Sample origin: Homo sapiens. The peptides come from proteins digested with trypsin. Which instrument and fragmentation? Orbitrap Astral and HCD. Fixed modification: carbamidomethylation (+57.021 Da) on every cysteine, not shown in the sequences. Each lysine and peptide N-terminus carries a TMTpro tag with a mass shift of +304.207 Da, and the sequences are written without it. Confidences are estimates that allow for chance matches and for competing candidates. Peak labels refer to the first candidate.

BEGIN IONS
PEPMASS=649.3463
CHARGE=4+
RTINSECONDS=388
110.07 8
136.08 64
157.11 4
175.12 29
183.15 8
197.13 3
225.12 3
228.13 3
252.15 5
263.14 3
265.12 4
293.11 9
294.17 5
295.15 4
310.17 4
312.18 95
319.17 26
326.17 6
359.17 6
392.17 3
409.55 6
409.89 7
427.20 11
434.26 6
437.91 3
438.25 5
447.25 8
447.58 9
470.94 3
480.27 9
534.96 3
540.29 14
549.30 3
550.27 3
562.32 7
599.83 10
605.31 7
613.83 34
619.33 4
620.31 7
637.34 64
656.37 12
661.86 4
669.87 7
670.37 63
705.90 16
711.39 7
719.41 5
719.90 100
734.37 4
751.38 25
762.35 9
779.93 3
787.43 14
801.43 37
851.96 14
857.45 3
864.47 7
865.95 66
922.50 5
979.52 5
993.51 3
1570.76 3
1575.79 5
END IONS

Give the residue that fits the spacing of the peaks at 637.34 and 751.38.
For a gap of 114.04, the match is asparagine (N), with residue mass 114.04.

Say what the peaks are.
175.12 y1
312.18 y2
427.20 y3
540.29 y4
637.34 y5
319.17 y5(2+)
751.38 y6
864.47 y7
993.51 y8
434.26 b1
562.32 b3
549.30 b7(2+)
613.83 b8(2+)
409.55 b8(3+)
670.37 b9(2+)
447.25 b9(3+)
719.90 b10(2+)
480.27 b10(3+)
801.43 b11(2+)
865.95 b12(2+)
922.50 b13(2+)
979.52 b14(2+)
157.11 y1-H2O
294.17 y2-H2O
295.15 y2-NH3
619.33 y5-H2O
620.31 y5-NH3
310.17 y5-H2O(2+)
605.31 b8-NH3(2+)
661.86 b9-NH3(2+)
711.39 b10-NH3(2+)
857.45 b12-NH3(2+)
228.13 internal LN
263.14 internal VY
265.12 internal YE-CO
293.11 internal YE
326.17 internal PLD
110.07 immonium H
136.08 immonium Y
409.89 b8(3+) isotope
447.58 b9(3+) isotope

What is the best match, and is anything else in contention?
EGAIHREELVYELNPLDHR
Confidence in the match: high